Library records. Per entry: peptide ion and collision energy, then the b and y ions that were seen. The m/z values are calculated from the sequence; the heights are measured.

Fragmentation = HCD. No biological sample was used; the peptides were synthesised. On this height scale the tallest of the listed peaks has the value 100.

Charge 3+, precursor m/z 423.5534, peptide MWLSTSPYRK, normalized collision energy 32
147.113 17 y1
282.169 33 y4^2+
303.214 5 y2
318.127 34 b2
325.685 13 y5^2+
376.208 7 y6^2+
419.725 16 y7^2+
431.211 8 b3
466.277 19 y3
476.267 16 y8^2+
563.330 96 y4
569.306 4 y9^2+
650.362 43 y5
751.410 41 y6
838.442 100 y7
951.526 20 y8

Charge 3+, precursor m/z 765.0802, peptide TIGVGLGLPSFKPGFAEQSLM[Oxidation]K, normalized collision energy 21
147.113 1 y1
215.139 39 b2
272.160 23 b3
294.148 1 y2
371.229 27 b4
428.250 6 b5
494.264 1 y4
541.334 13 b6
562.276 5 y10^2+
598.356 4 b7
622.323 1 y5
626.324 3 y11^2+
699.858 1 y12^2+
711.440 15 b8
743.374 3 y13^2+
751.365 2 y6
791.900 100 y14^2+
822.403 1 y7
848.442 16 y15^2+
876.953 67 y16^2+
933.495 15 y17^2+
962.006 79 y18^2+
1011.540 7 y19^2+
1026.492 1 y9
1040.051 83 y20^2+
1042.593 2 b11
1123.545 6 y10

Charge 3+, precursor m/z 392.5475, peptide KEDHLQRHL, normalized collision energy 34
132.102 15 y1
269.161 16 y2
333.706 20 y5^2+
402.235 60 y6^2+
425.262 18 y3
459.749 23 y7^2+
510.231 15 b4
524.270 74 y8^2+
553.320 100 y4
666.405 46 y5

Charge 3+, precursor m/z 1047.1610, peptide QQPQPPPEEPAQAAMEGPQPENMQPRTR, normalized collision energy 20
257.124 39 b2
354.177 8 b3
482.236 22 b4
564.783 3 y9^2+
579.289 3 b5
677.338 2 y11^2+
705.849 5 y12^2+
1055.002 6 y19^2+
1119.523 3 y20^2+
1232.571 6 y22^2+
1281.097 17 y23^2+
1329.624 100 y24^2+
1393.653 2 y25^2+
1442.179 46 y26^2+

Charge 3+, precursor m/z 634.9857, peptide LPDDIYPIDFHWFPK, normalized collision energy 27
147.113 7 y1
211.144 24 b2
244.166 51 y2
326.171 19 b3
357.690 16 y5^2+
391.234 17 y3
431.224 61 y6^2+
441.198 47 b4
488.737 11 y7^2+
545.279 3 y8^2+
554.282 20 b5
577.313 27 y4
593.806 100 y9^2+
663.822 11 b11^2+
675.338 65 y10^2+
714.372 18 y5
717.345 45 b6
731.880 12 y11^2+
756.862 9 b12^2+
789.393 20 y12^2+
814.398 4 b7
830.396 9 b13^2+
846.906 39 y13^2+
861.441 16 y6
895.433 40 y14^2+
927.482 1 b8
976.468 40 y7
1042.509 12 b9
1089.552 9 y8
1186.604 62 y9
1189.578 5 b10
1326.636 2 b11
1349.668 11 y10

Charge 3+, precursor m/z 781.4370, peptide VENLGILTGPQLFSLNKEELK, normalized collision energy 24
147.113 2 y1
229.118 27 b2
260.197 4 y2
343.161 44 b3
389.239 1 y3
456.245 15 b4
513.267 8 b5
518.282 1 y4
554.306 1 y9^2+
610.848 1 y10^2+
626.351 9 b6
723.404 8 y12^2+
739.435 2 b7
751.914 28 y13^2+
760.420 2 y6
802.438 38 y14^2+
840.483 2 b8
858.980 68 y15^2+
873.504 1 y7
915.522 20 y16^2+
944.033 100 y17^2+
960.536 3 y8
1000.575 15 y18^2+
1057.596 26 y19^2+
1107.604 3 y9
1122.118 2 y20^2+
1122.615 3 b11
1445.800 1 y12
1502.821 1 y13
1603.869 1 y14

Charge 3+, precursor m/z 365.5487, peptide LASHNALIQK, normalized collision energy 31
147.113 100 y1
185.128 32 b2
275.171 49 y2
388.255 44 y3
412.243 86 y7^2+
455.759 50 y8^2+
491.277 66 y9^2+
523.262 29 b5
572.377 34 y5
594.299 100 b6
686.420 87 y6
707.383 55 b7

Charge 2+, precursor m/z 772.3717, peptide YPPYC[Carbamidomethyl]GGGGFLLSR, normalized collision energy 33
175.119 3 y1
261.123 18 b2
262.151 2 y2
358.176 4 b3
375.235 1 y3
488.319 1 y4
512.256 2 y10^2+
521.239 2 b4
593.787 1 y11^2+
635.388 1 y5
642.314 16 y12^2+
681.270 1 b5
690.840 100 y13^2+
692.409 1 y6
749.430 2 y7
795.313 1 b7
806.452 4 y8
863.473 15 y9
1023.504 19 y10
1056.424 1 b10
1169.508 1 b11
1186.567 9 y11
1283.620 55 y12
1380.673 1 y13

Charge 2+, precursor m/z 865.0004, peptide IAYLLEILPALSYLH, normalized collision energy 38
156.077 74 y1
185.128 44 b2
269.161 31 y2
348.192 100 b3
432.224 21 y3
461.276 19 b4
519.256 22 y4
574.360 3 b5
632.340 10 y5
703.403 10 b6
800.430 34 y7
816.487 2 b7
913.514 9 y8
1026.598 2 y9
1026.623 2 b9
1155.641 4 y10